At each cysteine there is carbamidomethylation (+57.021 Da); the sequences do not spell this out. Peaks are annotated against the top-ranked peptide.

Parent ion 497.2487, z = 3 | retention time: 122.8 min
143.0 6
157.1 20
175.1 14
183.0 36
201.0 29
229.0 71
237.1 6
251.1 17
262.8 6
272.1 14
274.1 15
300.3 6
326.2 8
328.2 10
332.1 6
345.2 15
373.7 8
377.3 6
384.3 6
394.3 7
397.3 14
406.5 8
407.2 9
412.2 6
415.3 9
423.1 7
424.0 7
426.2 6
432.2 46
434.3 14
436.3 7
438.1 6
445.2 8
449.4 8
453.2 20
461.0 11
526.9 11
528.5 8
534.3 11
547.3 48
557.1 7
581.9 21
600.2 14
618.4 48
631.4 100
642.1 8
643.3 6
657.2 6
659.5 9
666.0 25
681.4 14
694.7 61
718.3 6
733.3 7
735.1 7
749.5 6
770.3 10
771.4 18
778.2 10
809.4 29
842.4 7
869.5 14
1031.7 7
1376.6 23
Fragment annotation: 201.0 a2, 229.0 b2, 300.3 a3, 328.2 b3, 332.1 b6-H2O++, 377.3 y3, 397.3 b4-H2O, 415.3 b4, 434.3 y4, 547.3 y5-H2O, 581.9 y10++, 631.4 y11++, 681.4 b6, 778.2 b7, 809.4 y7, 1376.6 y12
Possible peptides:
1. LDVSEHPFMGMVK [0.99]
PTMs: none | Calculated mass: 1488.7105 Da | Precursor error: +9.2 ppm | Intensity explained: 40% | Backbone bonds with an ion: 8 of 12 | Measured neutral mass: 1488.724 Da | Order taken from the database: E5-H6, F8-M9, M11-K13

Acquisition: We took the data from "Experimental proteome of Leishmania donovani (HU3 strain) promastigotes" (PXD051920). The sample material stems from Leishmania donovani. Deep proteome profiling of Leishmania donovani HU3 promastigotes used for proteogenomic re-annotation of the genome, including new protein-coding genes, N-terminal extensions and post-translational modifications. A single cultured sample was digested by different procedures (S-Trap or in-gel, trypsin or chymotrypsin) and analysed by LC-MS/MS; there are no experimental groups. Conditions of this sample: strain: HU3; material: promastigote cells; time: mid-logarithmic growth phase; medium: RPMI with 10% fetal bovine serum and hemin. Proteolysis: trypsin. The measurements were made on LTQ Orbitrap Velos. Fragments were measured at unit resolution, so match them within 0.5 m/z.